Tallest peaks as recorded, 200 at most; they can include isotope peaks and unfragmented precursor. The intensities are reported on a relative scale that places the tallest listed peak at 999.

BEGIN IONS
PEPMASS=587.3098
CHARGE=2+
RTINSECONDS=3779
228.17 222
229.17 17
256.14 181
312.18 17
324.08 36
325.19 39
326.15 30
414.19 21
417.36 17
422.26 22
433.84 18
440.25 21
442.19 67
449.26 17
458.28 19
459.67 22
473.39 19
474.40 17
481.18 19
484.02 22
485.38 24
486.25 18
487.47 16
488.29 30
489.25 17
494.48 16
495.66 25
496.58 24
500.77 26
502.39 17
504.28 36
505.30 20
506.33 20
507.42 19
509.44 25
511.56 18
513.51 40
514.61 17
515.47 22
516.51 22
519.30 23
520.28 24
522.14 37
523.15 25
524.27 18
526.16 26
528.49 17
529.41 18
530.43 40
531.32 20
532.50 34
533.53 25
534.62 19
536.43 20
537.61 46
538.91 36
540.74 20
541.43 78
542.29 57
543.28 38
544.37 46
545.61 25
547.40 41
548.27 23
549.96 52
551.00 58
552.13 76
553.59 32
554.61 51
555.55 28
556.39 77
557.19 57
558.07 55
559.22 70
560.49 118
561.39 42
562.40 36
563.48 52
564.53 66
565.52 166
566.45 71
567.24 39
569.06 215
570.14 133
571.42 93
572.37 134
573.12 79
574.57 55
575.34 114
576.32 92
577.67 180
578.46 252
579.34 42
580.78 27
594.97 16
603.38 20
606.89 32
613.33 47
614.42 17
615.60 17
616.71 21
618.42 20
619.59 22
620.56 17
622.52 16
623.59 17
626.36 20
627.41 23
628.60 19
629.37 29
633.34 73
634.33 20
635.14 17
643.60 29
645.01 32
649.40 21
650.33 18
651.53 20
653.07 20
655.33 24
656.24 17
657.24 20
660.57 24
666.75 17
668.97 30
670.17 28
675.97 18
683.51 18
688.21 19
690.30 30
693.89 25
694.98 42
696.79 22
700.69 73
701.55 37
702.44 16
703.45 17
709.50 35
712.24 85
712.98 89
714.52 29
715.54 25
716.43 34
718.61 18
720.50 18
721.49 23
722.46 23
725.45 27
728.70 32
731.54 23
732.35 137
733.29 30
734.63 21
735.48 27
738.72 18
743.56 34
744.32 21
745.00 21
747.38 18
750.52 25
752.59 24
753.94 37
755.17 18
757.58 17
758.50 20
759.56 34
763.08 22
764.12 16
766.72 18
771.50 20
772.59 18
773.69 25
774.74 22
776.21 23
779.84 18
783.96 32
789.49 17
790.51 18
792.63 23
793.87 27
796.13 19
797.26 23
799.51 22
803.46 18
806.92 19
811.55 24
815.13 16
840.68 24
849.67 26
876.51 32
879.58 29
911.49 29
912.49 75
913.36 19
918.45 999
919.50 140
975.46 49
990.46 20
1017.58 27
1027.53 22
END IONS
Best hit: [Carbamidomethyl]-VVWVEELDK (prob. 45%) or [Carbamidomethyl]-VVWVEEIDK (prob. 45%) or something else (prob. 10%)
These differ only by I and L, which have the same mass.
Precursor neutral mass: 1172.605 Da
Annotated peaks under the best match: a2+ at 228.17, b2+ at 256.14, b3+ at 442.19, y4+ at 504.28, parent-H2O++ at 578.46, y5+ at 633.34, y5+ iso1 at 634.33, y6+ at 732.35, y6+ iso1 at 733.29, b7+ at 912.49, b7+ iso1 at 913.36, y7+ at 918.45, y7+ iso1 at 919.50, b8+ at 1027.53

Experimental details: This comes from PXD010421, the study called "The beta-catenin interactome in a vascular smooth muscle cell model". Sampled organism(s): Rattus norvegicus. Cleavage enzyme: trypsin. MS instrument: LTQ Orbitrap Elite | fragmentation: CID. Expect fragment mass errors of up to 0.5 m/z.